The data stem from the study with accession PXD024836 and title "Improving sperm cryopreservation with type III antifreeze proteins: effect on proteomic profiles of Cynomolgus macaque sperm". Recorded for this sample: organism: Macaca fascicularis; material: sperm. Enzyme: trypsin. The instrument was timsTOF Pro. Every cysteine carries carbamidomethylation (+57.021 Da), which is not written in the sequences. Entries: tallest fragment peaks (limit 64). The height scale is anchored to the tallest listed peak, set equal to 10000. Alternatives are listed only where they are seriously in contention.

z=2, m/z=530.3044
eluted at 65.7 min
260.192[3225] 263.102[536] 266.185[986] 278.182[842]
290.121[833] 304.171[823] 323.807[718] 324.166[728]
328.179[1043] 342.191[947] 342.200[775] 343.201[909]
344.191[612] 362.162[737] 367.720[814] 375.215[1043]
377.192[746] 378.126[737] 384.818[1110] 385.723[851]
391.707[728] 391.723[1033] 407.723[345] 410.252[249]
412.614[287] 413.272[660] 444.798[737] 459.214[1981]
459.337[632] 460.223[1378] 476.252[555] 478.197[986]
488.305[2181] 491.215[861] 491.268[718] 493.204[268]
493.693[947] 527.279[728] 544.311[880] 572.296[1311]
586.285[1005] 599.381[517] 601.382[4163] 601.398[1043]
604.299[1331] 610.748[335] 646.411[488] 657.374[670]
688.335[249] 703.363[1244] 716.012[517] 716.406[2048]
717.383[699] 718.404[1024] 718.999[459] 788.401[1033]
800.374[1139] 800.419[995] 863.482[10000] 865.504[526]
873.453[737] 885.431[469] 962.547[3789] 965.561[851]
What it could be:
1) PVFDLLDLK (high, 99%)
Modifications: none
Precursor error: -6.6 ppm
Share of listed intensity explained: 42%
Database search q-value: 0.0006
Neutral mass: 1058.594 Da
Annotated peaks:
260.192 y2
342.200 int. DLL
344.191 b3
375.215 y3
459.214 b4
488.305 y4
544.311 a5
572.296 b5
601.398 y5
716.406 y6
800.419 b7
863.482 y7
962.547 y8